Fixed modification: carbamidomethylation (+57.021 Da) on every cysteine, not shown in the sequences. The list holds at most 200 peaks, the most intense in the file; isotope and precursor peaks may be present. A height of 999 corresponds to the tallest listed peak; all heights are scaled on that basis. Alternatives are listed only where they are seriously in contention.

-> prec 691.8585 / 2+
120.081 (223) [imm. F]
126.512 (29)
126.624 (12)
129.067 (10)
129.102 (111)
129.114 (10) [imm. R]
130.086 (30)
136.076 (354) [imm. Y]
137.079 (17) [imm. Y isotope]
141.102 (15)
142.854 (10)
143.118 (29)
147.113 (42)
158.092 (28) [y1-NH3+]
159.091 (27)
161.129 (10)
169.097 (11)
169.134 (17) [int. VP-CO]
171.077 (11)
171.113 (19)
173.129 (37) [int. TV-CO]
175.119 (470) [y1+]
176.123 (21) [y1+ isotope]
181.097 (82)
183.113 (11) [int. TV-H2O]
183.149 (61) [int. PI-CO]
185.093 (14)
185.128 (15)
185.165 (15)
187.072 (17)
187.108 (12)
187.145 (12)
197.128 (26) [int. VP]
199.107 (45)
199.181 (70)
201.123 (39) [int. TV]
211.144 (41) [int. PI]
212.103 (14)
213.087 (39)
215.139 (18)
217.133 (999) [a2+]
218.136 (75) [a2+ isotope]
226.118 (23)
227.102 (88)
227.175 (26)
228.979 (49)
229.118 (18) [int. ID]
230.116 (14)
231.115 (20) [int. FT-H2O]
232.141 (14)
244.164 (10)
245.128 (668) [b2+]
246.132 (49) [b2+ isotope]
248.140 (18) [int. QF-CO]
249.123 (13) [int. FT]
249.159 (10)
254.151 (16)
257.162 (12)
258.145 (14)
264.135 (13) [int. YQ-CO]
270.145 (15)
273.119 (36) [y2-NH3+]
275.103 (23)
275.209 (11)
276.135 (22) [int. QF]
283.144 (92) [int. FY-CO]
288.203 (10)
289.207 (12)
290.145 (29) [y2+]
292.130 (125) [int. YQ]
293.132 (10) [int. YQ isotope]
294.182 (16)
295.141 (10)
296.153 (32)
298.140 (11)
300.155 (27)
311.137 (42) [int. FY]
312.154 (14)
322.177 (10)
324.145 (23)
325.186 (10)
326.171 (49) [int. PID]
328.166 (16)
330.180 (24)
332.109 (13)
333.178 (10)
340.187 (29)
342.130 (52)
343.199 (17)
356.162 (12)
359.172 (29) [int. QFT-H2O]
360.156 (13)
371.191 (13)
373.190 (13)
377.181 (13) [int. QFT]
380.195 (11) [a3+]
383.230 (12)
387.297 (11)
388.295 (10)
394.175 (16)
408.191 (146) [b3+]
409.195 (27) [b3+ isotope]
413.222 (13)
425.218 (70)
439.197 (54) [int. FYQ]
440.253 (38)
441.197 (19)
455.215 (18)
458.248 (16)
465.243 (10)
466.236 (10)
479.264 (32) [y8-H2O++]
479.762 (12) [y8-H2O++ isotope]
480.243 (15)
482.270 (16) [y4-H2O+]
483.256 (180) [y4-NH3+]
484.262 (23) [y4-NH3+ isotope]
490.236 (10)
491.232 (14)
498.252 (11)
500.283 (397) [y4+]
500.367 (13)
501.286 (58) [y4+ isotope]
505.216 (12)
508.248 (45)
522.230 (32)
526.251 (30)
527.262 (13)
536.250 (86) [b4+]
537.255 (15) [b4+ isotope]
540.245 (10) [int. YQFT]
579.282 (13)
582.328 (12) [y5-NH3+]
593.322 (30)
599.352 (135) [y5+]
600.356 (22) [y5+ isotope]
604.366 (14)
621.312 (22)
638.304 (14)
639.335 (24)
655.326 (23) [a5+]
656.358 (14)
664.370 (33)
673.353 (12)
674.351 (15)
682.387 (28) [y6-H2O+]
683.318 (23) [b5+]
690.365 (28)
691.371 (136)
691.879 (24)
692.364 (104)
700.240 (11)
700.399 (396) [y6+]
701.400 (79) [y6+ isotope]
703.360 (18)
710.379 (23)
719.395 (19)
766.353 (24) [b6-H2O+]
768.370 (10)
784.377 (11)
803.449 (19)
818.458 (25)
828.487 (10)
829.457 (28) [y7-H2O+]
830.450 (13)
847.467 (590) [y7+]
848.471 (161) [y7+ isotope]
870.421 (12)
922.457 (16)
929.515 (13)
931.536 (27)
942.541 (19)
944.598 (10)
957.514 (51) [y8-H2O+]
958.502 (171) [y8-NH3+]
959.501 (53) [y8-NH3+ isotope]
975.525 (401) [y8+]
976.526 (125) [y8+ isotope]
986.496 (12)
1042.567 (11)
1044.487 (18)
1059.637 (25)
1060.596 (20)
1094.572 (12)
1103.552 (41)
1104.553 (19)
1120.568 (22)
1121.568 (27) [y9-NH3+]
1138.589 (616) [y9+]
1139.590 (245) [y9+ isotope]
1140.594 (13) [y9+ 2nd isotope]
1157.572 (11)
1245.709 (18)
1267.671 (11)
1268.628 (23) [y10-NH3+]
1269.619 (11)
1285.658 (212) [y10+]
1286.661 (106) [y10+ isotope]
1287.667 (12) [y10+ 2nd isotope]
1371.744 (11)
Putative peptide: PFYQFTVPIDR
Probability correct: 99%
PTMs: none
Elemental formula: C67H95N15O17
Calculated mass: 1381.7030 Da
Cleavages seen: 9 of 10
Measured neutral mass: 1381.702 Da
Order not shown by the fragments: P8-I9

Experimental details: Experimental condition: organism: Metallosphaera javensis; material: whole cells; treatment: none (host monoculture). The proteins underwent trypsin digestion. Run on Orbitrap Exploris 480, fragmented with HCD.